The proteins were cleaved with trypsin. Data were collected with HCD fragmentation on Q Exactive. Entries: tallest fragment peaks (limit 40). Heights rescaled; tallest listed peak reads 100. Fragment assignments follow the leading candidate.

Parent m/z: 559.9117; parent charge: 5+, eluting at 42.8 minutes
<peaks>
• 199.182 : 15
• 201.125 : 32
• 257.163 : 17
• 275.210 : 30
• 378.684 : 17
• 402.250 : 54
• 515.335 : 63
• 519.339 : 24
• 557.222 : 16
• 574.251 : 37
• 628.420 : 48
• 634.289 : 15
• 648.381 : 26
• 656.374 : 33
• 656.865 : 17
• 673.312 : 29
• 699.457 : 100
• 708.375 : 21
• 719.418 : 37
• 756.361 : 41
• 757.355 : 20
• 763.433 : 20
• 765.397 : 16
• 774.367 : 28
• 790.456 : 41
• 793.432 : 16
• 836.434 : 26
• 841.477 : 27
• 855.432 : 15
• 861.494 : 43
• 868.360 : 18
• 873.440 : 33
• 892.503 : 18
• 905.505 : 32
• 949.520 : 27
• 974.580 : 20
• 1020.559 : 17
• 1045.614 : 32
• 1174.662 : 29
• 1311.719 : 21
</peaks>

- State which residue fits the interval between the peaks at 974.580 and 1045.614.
  Observed 71.034, residue mass 71.037, matched to alanine (A).

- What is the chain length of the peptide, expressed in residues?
  Number of residues: 27.

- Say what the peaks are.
  861.494: y8; 790.456: y7; 756.361: b7-H2O; 574.251: b5; 719.418: y6; 873.440: b8; 905.505: y18(2+); 201.125: int(VT); 1045.614: y10; 275.210: y2; 1174.662: y11; 774.367: b7; 841.477: y16(2+); 648.381: y5; 519.339: y4; 1311.719: y12; 763.433: y14(2+); 974.580: y9; 378.684: b7-H2O(2+); 557.222: b5-NH3; 855.432: b8-H2O

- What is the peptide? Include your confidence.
    SKDDQVTVIGAGVTLHEALAAAEMLKK [high]

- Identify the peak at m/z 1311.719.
  Ion: y12. m/z: 1311.719. Corresponds to the last 12 residues (HEALAAAEMLKK), charge 1+.